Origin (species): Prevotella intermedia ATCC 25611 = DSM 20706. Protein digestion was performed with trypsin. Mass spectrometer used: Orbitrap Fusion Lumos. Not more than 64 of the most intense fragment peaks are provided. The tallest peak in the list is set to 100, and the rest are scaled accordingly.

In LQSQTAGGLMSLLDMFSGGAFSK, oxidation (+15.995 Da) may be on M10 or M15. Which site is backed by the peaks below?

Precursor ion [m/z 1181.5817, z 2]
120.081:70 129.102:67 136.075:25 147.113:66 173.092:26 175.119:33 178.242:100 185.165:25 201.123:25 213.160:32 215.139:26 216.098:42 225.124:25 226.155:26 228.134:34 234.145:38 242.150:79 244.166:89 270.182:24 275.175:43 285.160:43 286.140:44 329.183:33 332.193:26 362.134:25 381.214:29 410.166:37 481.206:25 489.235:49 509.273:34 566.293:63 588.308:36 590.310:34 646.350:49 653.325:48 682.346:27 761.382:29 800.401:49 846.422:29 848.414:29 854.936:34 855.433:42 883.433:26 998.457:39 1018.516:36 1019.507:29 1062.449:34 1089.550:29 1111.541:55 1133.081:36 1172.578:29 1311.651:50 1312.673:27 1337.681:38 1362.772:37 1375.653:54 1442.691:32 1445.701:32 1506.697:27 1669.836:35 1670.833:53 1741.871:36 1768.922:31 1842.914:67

Modification at M15 explains y10 at 1062.449 and y13 at 1375.653; modification at M10 does not. The modification is on M15: LQSQTAGGLMSLLDM[Oxidation]FSGGAFSK.

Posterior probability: 0.90
Annotation: 120.081 = Imm-F; 129.102 = y1-H2O; 147.113 = y1; 225.124 = b2-NH3; 228.134 = internal GGL; 234.145 = y2; 242.150 = b2; 329.183 = b3; 381.214 = y3; 489.235 = internal LLDM[Oxidation]; 509.273 = y5; 566.293 = y6; 653.325 = y7; 800.401 = y8; 883.433 = y9-CH4SO; 998.457 = y10-CH4SO; 1062.449 = y10; 1111.541 = y11-CH4SO; 1172.578 = parent-H2O²⁺; 1311.651 = y13-CH4SO; 1375.653 = y13; 1442.691 = y14-CH4SO; 1506.697 = y14; 1669.836 = y17-CH4SO; 1670.833 = y17-CH4SO M+1